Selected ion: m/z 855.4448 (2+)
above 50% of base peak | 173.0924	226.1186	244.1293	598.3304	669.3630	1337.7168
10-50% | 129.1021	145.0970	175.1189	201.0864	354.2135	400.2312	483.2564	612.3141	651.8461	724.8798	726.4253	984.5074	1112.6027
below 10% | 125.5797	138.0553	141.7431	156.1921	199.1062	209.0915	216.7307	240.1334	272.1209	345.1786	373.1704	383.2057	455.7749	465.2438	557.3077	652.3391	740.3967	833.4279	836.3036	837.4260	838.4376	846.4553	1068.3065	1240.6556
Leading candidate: TAAEPQKEEKPTPQR
How sure: high, 99%
Alternative assignments: none
PTMs: none | Precursor error: +0.4 ppm | Intensity explained: 87% | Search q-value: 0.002 | Protein: Protein-glutamate methylesterase/protein-glutamine glutaminase (cheB, P62646) | Observed mass: 1708.875 Da | Order not shown by the fragments: T1-A2, P11-T12, P13-Q14
Annotated peaks:
175.1189,y1
400.2312,y3
598.3304,y5
726.4253,y6
984.5074,y8
1112.6027,y9
1240.6556,y10
1337.7168,y11
669.3630,y11^2+
173.0924,b2
244.1293,b3
373.1704,b4
383.2057,y3-17
838.4376,y7-17
612.3141,y10-17^2+
724.8798,y12-18^2+
226.1186,b3-18
145.0970,a2
345.1786,a4
199.1062,PT internal
201.0864,AE internal
354.2135,PQK internal
483.2564,EPQK internal
740.3967,PQKEEK internal

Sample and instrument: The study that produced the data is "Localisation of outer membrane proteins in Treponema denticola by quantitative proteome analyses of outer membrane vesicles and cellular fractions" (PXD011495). organism=Treponema denticola ATCC 35405. Experimental condition: strain: ATCC 35405. Enzyme used for proteolysis: trypsin. MS/MS on Q Exactive, fragmentation by HCD.